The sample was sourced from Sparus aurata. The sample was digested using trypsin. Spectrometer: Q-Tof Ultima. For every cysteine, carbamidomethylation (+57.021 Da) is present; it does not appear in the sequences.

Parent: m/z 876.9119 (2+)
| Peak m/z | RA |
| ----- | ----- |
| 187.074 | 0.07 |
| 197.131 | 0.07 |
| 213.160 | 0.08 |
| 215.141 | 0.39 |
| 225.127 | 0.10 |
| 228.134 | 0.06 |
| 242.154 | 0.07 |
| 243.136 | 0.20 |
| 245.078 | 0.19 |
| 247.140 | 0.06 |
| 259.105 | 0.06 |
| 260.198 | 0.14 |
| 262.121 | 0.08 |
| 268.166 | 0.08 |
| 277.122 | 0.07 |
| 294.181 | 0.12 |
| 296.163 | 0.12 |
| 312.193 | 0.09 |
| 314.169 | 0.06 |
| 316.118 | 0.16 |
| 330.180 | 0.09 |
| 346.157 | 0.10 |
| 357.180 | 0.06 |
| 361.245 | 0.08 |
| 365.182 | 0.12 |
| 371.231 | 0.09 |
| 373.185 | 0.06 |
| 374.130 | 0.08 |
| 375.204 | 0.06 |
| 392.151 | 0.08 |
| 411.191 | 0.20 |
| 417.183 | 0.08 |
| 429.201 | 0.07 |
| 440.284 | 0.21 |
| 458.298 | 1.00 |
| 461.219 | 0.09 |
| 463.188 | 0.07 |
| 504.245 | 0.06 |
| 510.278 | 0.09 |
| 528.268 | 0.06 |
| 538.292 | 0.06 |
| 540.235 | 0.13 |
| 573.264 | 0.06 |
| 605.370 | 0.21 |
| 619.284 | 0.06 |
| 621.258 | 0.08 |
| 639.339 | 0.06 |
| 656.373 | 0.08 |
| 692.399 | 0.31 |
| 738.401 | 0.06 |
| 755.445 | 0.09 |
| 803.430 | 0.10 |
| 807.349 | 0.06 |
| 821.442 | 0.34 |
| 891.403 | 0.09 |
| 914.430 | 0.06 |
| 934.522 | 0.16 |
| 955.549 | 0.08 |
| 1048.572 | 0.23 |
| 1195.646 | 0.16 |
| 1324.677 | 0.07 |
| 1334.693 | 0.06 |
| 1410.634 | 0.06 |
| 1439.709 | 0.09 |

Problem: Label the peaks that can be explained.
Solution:
- y2 +LK, 260.20
- y3 +T, 361.25
- y4 +P, 458.30
- y5 +F, 605.37
- y6 +S, 692.40
- y7 +E, 821.44
- y8 +I, 934.52
- y9 +N, 1048.57
- y10 +F, 1195.65
- y11 +E, 1324.68
- y12 +D, 1439.71
- b2 +EL, 243.14
- b3 +A, 314.17
- b4 +D, 429.20
- y4-H2O, 440.28
- y7-H2O, 803.43
- b2-H2O, 225.13
- b3-H2O, 296.16
- b4-H2O, 411.19
- b5-H2O, 540.24
- b8-H2O, 914.43
- a2, 215.14
- int AD, 187.07
- int NI, 228.13
- int DE, 245.08
- int FN, 262.12
- int PTL-H2O, 294.18
- int PTL, 312.19
- int NIE, 357.18
- int FNI, 375.20
- int EFNI, 504.25

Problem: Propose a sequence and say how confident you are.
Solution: ELADEFNIESFPTLK [confident]